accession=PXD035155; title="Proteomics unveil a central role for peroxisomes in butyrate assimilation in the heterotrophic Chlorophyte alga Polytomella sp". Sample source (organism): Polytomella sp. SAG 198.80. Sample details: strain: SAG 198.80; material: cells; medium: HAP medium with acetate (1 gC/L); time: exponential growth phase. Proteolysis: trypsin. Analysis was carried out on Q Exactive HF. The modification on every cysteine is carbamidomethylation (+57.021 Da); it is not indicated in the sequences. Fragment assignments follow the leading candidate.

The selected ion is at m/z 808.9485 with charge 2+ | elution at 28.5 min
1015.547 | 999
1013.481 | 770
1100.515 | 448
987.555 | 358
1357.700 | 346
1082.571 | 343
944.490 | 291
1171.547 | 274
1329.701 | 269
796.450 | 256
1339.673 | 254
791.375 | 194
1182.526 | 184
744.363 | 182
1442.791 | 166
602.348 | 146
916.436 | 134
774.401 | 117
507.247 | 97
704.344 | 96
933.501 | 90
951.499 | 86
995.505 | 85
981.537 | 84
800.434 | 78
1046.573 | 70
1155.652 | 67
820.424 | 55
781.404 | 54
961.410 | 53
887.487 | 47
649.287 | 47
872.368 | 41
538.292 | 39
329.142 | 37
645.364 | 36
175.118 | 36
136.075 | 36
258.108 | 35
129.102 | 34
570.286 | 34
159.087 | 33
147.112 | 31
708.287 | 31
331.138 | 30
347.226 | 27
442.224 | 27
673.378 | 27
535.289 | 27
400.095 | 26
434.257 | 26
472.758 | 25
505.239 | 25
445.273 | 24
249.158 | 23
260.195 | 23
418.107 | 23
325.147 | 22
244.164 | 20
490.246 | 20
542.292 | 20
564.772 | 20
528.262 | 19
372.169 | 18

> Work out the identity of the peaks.
147.112: y1
260.195: y2
347.226: y3
434.257: y4
602.348: y6
673.378: y7
645.364: b5
774.401: b6
887.487: b7
472.758: b8^2
1015.547: b9
1357.700: b13
129.102: y1-H2O
542.292: y11-H2O^2
1329.701: y13-H2O
1442.791: y14-H2O
1339.673: b13-H2O
987.555: a9
800.434: prec-NH3^2

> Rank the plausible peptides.
RIFVEELGAPASSIK (0.99)

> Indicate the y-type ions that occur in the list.
y1, y2, y3, y4, y6 and y7.

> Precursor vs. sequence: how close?
Computed m/z 808.9540, giving -6.7 ppm error.